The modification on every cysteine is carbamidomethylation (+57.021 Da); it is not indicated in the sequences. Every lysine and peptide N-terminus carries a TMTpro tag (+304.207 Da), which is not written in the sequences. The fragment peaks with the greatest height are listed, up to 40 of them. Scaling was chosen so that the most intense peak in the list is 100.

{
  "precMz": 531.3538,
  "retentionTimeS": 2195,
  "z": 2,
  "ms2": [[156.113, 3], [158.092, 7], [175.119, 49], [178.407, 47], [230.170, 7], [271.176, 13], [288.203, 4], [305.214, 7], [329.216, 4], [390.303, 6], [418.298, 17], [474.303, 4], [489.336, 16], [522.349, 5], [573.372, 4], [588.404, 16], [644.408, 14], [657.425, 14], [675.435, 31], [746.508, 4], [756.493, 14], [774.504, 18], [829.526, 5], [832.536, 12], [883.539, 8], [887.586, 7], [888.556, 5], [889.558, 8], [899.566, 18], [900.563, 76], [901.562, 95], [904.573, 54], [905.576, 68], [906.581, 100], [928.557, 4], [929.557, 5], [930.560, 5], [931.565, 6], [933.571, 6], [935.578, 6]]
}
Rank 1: LAVSVLR
Conf.: 0.99
Formula: C42[13C]7H89N11[15N]2O12
Precursor mass error: +0.1 ppm
Backbone bonds with an ion: 6 of 6
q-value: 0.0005
From protein: Protein furry homolog-like (FRYL, O94915)
Protein's organism: Homo sapiens
Matched peaks: y1-NH3+ 158.09; y1+ 175.12; y2-NH3+ 271.18; y2+ 288.20; whole tag 305.21; a1+ 390.30; b1+ 418.30; y4+ 474.30; b2+ 489.34; parent-H2O++ 522.35; y5+ 573.37; b3+ 588.40; y6+ 644.41; b4-H2O+ 657.43; b4+ 675.44; a5+ 746.51; b5-H2O+ 756.49; b5+ 774.50; b6+ 887.59

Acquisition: Sample: Homo sapiens. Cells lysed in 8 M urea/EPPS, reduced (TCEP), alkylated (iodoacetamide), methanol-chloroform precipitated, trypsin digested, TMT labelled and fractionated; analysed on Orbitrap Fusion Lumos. Digestion: trypsin. Note that the data were acquired on Orbitrap Fusion Lumos with HCD fragmentation.